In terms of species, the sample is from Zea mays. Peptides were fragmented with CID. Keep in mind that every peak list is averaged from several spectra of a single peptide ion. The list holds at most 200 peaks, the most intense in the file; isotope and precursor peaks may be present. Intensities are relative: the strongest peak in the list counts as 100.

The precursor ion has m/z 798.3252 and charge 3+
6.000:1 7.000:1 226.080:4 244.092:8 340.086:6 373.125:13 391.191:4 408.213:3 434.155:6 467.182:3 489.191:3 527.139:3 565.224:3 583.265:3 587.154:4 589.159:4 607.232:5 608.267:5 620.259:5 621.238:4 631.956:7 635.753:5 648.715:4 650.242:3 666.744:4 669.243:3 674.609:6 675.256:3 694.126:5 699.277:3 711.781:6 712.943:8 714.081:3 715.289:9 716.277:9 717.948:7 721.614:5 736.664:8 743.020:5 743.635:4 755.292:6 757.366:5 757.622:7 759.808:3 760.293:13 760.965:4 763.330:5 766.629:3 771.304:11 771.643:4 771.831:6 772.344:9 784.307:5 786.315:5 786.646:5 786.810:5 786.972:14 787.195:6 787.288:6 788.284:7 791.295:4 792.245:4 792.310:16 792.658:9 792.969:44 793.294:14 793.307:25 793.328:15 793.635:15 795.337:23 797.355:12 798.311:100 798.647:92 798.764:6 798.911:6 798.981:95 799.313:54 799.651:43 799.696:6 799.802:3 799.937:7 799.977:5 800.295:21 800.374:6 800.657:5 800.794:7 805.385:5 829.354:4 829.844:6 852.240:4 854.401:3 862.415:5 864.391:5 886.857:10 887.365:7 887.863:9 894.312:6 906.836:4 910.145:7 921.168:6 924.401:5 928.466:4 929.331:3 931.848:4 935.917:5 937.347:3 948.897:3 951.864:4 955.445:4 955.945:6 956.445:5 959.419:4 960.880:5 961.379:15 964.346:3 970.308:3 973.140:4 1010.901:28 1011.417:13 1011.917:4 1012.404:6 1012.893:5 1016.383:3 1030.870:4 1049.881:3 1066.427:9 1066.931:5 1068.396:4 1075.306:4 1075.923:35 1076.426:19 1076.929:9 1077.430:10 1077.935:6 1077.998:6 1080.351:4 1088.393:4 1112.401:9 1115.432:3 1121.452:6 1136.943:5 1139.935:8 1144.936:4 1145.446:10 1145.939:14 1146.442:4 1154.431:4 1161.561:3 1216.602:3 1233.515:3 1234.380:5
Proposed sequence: NEETM[+15.9949]DDIFKDDEPDSYADK
Reliability: confident
Mods: oxidation on M5
Formula: C99H145N23O44S
Monoisotopic mass: 2391.9536 Da
Intensity explained: 44%
Backbone bonds with an ion: 13 of 19
Order taken from the database: T4-M5, F9-K10, P14-D15, S16-Y17, D19-K20
Identified fragments:
| m/z | ion |
|---|---|
| 583.27 | y5 |
| 795.34 | y7 |
| 924.40 | y8 |
| 1154.43 | y10 |
| 715.29 | y12(2+) |
| 771.83 | y13(2+) |
| 829.35 | y14(2+) |
| 886.86 | y15(2+) |
| 1010.90 | y17(2+) |
| 1139.94 | y19(2+) |
| 760.29 | y19(3+) |
| 244.09 | b2 |
| 373.13 | b3 |
| 964.35 | b8 |
| 620.26 | b10(2+) |
| 1030.87 | b17(2+) |
| 1066.43 | b18(2+) |
| 763.33 | y13-17(2+) |
| 951.86 | y16-17(2+) |
| 226.08 | b2-18 |
| 669.24 | b11-17(2+) |
| 791.30 | b13-17(2+) |
| 1115.43 | b19-17(2+) |
| 792.31 | precursor-18(3+) |
| 792.66 | precursor-17(3+) |
| 798.31 | precursor(3+) |
| 391.19 | internal-FKD |
| 772.34 | y13(2+) M+1 |
| 798.65 | precursor(3+) M+1 |
| 798.98 | precursor(3+) M+2 |
| 799.31 | precursor(3+) M+3 |
| 829.84 | y14(2+) M+1 |
| 887.37 | y15(2+) M+1 |
| 887.86 | y15(2+) M+2 |
| 1011.42 | y17(2+) M+1 |
| 1011.92 | y17(2+) M+2 |
| 1012.40 | y17(2+) M+3 |
| 1066.93 | b18(2+) M+1 |